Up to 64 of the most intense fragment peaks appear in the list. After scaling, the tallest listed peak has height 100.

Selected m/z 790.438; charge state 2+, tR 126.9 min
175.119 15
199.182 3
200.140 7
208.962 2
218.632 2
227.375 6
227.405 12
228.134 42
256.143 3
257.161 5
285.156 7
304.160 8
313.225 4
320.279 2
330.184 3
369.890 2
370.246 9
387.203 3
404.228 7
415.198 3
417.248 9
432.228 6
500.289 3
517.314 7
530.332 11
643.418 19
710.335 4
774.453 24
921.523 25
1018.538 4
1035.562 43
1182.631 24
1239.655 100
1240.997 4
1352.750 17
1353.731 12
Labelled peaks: 175.12 -> y1 +R; 304.16 -> y2 +E; 417.25 -> y3 +L; 530.33 -> y4 +L; 643.42 -> y5 +L; 774.45 -> y6 +M; 921.52 -> y7 +F; 1035.56 -> y8 +N; 1182.63 -> y9 +F; 1239.66 -> y10 +G; 1352.75 -> y11 +L; 228.13 -> b3 +GGI; 1018.54 -> y8-NH3; 200.14 -> a3
Best match: GGILGFNFMLLLER
Reliability: 99%
Modified residues: none
Monoisotopic mass: 1578.8592 Da
Explained intensity: 76%
Bonds covered: 11 of 13
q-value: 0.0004
Protein match: Small ribosomal subunit protein uS4 (rpsD, Q04MZ3)
Species: Streptococcus pneumoniae
Neutral mass: 1578.861 Da

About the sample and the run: Species sampled: Streptococcus pneumoniae D39. Sample details: strain: D39; material: cell lysate; medium: C+Y medium; time: exponential phase (OD600 0.2); extract: GFP-Trap pull-down. Proteins were proteolysed with trypsin. Instrument for these spectra: Orbitrap Exploris 480.